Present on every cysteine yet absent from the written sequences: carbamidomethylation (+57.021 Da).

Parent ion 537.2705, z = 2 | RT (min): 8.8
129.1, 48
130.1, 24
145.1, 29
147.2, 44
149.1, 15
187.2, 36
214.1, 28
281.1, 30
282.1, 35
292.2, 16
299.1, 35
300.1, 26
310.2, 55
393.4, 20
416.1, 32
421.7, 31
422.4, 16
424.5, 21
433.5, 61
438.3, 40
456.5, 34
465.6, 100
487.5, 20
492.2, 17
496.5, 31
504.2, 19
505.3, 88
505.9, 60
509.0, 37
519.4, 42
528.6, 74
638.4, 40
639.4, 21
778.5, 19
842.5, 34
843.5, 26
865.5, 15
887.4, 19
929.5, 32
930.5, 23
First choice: GSSGM(ox)TVKYK - 0.99
PTMs: oxidation on M5 | Calculated mass: 1072.5223 Da | Bond coverage: 8 of 9 | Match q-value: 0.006 | Precursor neutral mass: 1072.526 Da | Residues whose order the peaks leave open: T6-V7
Annotated peaks: 465.6 y8++, 528.6 precursor-H2O++, 310.2 y2, 129.1 y1-H2O, 147.2 y1, 519.4 y4-H2O, 438.3 y3, 638.4 y5, 509.0 y9++, 842.5 y7, 929.5 y8, 421.7 y7++, 145.1 b2, 214.1 b3-H2O, 930.5 y8 13C, 639.4 y5 13C, 393.4 y6++, 292.2 y2-H2O

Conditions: Organism: Sus scrofa domesticus. Sample conditions: strain: Duroc; material: seminal plasma extracellular vesicles; method: nano-LC C18, Orbitrap Fusion Lumos, positive mode, data-dependent acquisition. Proteolytic enzyme: trypsin. Dissociation method: HCD. Fragments were measured at unit resolution, so match them within 0.5 m/z.